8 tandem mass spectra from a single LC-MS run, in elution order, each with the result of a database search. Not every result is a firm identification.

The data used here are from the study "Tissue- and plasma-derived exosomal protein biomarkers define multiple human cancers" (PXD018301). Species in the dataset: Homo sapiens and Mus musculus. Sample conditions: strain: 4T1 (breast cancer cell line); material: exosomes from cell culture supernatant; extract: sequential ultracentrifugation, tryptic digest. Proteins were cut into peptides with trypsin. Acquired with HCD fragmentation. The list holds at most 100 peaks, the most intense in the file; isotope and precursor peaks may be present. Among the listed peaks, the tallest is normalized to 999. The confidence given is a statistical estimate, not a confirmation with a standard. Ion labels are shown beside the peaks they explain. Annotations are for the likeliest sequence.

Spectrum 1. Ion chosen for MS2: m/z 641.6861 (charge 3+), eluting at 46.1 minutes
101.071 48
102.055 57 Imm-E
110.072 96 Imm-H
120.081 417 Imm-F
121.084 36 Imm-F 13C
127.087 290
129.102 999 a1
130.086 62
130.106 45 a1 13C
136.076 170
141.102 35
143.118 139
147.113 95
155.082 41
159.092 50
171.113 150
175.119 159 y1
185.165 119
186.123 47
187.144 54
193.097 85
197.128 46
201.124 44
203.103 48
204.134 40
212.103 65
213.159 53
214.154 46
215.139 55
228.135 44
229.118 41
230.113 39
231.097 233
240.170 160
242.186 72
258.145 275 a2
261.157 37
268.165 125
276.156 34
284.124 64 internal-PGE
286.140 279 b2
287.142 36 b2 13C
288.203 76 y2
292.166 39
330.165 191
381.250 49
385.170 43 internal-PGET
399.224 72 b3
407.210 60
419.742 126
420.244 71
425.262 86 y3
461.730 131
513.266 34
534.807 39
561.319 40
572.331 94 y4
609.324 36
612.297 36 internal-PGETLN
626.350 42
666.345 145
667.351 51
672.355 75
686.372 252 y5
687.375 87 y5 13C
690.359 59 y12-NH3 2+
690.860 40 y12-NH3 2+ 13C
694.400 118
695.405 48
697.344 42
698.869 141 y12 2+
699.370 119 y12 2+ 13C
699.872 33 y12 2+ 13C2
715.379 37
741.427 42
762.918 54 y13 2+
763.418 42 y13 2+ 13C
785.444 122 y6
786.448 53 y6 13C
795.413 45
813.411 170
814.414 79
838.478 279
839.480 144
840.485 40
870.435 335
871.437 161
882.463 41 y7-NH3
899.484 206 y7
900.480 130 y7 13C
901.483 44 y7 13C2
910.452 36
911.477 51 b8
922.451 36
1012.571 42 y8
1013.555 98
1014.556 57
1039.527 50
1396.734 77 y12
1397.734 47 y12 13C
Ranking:
1. [Carbamidomethyl]-VELKPGETLNVNFHLR (prob. 0.60)
2. VE[Carbamidomethyl]LKPGETLNVNFHLR (prob. 0.15)
The peaks do not settle the modification site.
Precursor neutral mass: 1922.036 Da

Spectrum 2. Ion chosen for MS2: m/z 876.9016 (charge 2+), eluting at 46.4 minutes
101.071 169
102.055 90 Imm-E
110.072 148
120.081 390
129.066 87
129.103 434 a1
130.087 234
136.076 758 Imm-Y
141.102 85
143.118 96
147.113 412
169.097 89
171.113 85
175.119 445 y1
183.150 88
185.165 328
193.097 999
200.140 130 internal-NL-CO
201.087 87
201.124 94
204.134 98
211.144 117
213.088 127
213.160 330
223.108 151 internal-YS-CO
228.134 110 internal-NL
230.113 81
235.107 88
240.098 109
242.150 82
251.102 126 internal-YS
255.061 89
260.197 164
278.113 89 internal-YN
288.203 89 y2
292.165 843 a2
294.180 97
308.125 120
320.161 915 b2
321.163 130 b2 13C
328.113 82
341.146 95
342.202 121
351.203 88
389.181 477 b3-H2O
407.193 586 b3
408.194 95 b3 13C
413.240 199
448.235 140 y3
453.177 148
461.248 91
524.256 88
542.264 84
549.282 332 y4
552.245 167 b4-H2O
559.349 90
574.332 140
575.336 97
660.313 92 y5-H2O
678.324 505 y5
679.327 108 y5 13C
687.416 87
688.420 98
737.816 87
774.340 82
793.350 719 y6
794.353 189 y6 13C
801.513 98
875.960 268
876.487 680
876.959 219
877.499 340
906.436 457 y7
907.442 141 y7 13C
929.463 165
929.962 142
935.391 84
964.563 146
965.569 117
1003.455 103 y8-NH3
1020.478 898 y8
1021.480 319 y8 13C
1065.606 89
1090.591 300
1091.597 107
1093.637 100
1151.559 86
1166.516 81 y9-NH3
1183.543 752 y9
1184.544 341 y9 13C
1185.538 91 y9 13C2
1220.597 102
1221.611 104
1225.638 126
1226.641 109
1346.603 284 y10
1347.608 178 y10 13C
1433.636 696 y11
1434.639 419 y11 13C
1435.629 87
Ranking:
1. [Carbamidomethyl]-VYSYYNLDETC[Carbamidomethyl]IR (prob. 0.70)
Precursor neutral mass: 1751.789 Da

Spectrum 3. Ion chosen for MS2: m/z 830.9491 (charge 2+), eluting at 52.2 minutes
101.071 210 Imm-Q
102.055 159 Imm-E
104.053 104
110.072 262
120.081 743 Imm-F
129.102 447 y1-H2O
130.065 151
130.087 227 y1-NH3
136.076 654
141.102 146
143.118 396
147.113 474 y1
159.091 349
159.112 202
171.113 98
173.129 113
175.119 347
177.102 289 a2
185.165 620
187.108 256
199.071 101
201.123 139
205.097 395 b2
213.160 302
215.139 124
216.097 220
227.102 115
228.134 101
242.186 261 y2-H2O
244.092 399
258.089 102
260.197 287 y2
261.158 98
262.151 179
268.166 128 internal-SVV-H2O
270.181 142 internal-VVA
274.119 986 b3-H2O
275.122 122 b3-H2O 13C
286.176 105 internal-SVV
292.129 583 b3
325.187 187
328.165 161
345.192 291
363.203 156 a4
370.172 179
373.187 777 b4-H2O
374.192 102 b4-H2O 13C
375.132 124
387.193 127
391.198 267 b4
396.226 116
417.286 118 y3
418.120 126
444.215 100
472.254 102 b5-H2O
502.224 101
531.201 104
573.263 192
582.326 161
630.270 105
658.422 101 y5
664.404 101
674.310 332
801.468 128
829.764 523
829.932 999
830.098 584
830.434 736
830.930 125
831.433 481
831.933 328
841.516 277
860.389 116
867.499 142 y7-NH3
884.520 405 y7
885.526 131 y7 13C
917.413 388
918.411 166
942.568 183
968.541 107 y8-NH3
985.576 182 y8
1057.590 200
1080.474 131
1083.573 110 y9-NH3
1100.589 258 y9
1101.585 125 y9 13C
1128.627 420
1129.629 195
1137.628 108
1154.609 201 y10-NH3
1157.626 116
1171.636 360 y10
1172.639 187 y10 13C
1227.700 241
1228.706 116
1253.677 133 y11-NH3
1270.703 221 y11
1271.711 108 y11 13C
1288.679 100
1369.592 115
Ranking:
1. GFSVVADTPELQR[Deamidated]IK (prob. 0.80)
2. GFSVVADTPELQ[Deamidated]RIK (prob. 0.10)
The peaks do not settle the modification site.
Precursor neutral mass: 1659.884 Da

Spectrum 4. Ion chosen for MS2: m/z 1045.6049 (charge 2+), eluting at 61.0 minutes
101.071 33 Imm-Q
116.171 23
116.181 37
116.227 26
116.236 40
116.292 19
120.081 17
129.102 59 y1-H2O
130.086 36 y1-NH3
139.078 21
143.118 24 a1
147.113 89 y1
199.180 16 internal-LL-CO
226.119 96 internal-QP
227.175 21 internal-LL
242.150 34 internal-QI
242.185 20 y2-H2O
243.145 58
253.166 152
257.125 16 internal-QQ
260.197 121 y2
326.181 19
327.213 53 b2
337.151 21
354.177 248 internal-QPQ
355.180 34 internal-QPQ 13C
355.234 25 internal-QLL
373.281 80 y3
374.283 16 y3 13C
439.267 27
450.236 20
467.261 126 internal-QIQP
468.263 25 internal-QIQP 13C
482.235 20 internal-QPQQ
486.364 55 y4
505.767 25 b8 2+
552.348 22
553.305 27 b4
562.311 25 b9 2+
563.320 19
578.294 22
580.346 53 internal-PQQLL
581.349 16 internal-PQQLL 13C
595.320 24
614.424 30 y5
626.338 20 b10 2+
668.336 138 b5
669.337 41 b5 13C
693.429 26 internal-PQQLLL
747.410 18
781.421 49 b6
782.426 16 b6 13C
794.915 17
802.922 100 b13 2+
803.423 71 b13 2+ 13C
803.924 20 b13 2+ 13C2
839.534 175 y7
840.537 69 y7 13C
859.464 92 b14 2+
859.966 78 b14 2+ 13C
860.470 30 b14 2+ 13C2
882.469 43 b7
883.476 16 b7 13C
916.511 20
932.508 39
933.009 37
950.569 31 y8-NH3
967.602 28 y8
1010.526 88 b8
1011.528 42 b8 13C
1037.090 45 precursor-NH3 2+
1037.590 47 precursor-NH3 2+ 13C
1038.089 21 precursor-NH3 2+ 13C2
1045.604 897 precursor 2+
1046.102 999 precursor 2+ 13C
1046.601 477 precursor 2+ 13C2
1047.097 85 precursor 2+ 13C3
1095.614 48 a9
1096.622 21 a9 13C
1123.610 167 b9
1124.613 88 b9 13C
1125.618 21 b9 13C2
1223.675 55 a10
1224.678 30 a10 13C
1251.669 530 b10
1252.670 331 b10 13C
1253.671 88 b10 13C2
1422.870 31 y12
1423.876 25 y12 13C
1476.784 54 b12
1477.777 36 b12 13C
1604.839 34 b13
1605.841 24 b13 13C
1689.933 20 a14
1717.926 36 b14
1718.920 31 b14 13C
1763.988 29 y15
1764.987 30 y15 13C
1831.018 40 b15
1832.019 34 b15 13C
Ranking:
1. [Carbamidomethyl]-LRPEDITQIQPQQLLLK (prob. 0.35)
Precursor neutral mass: 2089.195 Da

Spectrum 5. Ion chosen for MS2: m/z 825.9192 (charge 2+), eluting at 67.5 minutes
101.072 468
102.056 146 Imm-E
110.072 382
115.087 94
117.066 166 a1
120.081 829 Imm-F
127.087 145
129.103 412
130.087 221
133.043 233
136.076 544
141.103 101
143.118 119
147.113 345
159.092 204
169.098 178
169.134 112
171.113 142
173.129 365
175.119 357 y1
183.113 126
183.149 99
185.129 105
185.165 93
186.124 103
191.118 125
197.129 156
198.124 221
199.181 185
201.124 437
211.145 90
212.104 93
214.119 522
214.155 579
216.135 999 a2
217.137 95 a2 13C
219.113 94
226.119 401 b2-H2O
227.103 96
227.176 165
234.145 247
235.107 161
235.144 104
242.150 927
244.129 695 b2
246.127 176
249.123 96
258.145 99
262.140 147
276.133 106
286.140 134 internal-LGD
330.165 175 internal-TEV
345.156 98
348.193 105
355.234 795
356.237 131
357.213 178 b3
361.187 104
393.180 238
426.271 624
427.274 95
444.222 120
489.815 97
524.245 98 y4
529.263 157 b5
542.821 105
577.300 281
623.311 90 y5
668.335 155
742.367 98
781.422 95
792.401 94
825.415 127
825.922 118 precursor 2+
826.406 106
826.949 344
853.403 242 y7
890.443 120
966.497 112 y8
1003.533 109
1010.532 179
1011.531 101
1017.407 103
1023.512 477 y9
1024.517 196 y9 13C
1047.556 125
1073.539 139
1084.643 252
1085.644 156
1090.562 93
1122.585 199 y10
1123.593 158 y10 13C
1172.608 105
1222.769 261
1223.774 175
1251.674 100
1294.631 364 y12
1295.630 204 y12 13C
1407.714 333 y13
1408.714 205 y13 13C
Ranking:
1. [Carbamidomethyl]-SVLGDVGITEVFSDR (prob. 0.70)
Precursor neutral mass: 1649.824 Da

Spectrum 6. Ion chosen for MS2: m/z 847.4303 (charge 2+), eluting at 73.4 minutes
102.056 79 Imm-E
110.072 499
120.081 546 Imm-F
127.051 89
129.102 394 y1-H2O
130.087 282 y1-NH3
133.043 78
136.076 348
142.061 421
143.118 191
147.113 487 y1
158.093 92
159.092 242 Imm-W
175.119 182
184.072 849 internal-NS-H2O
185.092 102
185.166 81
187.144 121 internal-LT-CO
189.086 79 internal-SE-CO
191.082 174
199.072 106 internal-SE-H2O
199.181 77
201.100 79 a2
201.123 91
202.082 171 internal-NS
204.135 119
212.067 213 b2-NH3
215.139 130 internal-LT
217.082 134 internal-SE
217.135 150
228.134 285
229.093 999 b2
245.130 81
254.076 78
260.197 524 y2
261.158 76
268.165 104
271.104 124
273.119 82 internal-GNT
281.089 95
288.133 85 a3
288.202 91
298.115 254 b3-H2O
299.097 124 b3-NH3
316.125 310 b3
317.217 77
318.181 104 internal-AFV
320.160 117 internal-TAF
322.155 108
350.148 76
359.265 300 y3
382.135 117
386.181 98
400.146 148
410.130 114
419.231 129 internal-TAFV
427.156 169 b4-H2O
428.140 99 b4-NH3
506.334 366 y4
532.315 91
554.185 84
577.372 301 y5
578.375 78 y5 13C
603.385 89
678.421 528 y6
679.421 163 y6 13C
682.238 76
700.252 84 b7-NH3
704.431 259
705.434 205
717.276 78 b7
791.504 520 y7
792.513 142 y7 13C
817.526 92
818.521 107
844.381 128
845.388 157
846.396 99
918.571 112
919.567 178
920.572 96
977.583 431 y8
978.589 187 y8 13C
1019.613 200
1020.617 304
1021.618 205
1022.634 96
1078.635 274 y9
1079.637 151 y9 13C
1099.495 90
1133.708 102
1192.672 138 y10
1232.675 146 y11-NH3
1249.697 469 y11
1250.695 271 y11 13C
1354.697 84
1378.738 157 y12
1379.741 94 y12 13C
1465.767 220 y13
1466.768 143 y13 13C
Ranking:
1. [Carbamidomethyl]-GNSEGNTWLTAFVLK (prob. 0.45)
Precursor neutral mass: 1692.846 Da

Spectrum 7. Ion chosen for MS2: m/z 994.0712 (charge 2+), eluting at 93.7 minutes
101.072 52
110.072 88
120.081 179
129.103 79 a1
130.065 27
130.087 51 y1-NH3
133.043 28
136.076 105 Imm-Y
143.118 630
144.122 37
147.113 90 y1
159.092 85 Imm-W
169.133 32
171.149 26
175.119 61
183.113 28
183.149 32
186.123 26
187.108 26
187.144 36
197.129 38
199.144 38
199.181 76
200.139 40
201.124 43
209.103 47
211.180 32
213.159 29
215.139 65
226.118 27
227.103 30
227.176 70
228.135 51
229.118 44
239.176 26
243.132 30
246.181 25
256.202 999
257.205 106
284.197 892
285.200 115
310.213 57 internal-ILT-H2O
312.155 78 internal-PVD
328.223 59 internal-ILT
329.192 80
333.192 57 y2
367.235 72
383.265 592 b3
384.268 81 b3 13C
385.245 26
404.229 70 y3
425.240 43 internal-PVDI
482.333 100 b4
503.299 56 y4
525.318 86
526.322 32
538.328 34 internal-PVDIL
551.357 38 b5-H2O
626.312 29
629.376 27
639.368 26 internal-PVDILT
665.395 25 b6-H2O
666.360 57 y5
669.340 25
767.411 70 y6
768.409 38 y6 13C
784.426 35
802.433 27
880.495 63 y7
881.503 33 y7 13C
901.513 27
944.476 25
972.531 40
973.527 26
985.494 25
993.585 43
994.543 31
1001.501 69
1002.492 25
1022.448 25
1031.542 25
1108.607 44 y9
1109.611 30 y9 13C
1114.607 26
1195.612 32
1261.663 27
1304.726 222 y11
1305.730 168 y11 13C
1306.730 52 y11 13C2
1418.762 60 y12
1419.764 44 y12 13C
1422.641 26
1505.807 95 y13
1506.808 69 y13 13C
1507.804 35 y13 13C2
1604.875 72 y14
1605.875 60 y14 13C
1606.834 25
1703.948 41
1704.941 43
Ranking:
1. [Carbamyl]-LLIVSNPVDILTYVAWK (prob. 0.80)
2. [Carbamyl]-LIIVSNPVDILTYVAWK (prob. 0.05)
The sequence fits with Ile and with Leu.
Precursor neutral mass: 1986.128 Da

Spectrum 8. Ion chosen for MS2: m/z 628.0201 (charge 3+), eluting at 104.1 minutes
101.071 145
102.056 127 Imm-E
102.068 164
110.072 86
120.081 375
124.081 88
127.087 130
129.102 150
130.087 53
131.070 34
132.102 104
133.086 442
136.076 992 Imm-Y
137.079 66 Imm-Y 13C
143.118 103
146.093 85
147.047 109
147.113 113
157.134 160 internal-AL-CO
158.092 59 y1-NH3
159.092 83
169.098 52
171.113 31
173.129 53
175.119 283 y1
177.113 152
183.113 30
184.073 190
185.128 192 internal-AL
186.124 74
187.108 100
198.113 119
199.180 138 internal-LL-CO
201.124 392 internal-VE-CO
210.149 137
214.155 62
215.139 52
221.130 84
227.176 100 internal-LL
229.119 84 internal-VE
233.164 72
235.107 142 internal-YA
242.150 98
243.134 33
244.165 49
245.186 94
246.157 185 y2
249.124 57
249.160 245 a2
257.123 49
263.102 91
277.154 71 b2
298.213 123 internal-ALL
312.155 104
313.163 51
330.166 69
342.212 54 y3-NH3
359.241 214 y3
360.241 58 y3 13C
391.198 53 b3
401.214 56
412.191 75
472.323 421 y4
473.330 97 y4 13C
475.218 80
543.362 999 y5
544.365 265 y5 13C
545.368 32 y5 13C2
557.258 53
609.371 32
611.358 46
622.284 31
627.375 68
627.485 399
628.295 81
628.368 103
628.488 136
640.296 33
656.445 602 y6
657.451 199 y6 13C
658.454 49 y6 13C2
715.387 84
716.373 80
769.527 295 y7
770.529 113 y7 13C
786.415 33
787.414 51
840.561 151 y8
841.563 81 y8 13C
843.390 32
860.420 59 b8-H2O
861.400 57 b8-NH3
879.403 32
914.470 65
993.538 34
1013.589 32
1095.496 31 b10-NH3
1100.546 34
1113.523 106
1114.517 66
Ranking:
1. LYNVEATSYALLALLAR at M+1 (prob. 0.35)
2. LYN[Deamidated]VEATSYALLALLAR (prob. 0.25)
The extra dalton could be deamidation or an isotope peak.
Precursor neutral mass: 1881.038 Da (M+1 peak)